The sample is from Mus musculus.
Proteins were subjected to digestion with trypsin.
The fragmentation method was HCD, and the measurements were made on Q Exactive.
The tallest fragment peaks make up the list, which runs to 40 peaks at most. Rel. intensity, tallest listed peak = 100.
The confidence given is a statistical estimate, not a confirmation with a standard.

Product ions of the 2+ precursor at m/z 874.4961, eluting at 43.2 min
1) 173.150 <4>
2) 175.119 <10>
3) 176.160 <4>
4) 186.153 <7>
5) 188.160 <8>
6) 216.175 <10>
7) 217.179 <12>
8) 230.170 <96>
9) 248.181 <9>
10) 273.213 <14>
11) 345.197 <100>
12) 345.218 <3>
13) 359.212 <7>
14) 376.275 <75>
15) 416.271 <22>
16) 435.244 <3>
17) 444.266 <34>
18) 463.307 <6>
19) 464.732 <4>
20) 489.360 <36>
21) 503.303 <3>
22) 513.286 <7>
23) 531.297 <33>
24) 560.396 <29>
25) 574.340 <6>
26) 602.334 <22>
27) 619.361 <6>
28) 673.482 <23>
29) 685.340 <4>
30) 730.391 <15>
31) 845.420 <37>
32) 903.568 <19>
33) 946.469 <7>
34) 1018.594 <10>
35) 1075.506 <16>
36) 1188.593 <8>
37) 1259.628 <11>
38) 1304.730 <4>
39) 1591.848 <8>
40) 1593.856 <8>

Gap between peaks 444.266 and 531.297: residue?
Observed 87.031, residue mass 87.032, matched to serine (S).

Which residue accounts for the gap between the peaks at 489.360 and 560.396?
The step is 71.036; alanine (A) has residue mass 71.037 and matches it.

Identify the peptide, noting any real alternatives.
{"(+229.16)-DVSAQDTELALK(+229.16)": 0.99}

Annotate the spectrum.
b_1 (345.197) | intact tag (230.170) | y_1 (376.275) | b_6 (845.420) | y_2 (489.360) | b_2 (444.266) | b_3 (531.297) | y_3 (560.396) | y_4 (673.482) | b_4 (602.334) | a_2 (416.271) | y_6 (903.568) | b_8 (1075.506) | b_5 (730.391) | b_10 (1259.628) | y_7 (1018.594) | b_9 (1188.593) | b_7 (946.469) | b_3-H2O (513.286) | a_4 (574.340) | y_10 (1304.730) | a_3 (503.303)

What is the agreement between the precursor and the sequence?
Theory gives m/z 874.4957; the error is then +0.4 ppm.

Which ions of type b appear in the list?
b1, b2, b3, b4, b5, b6, b7, b8, b9 and b10.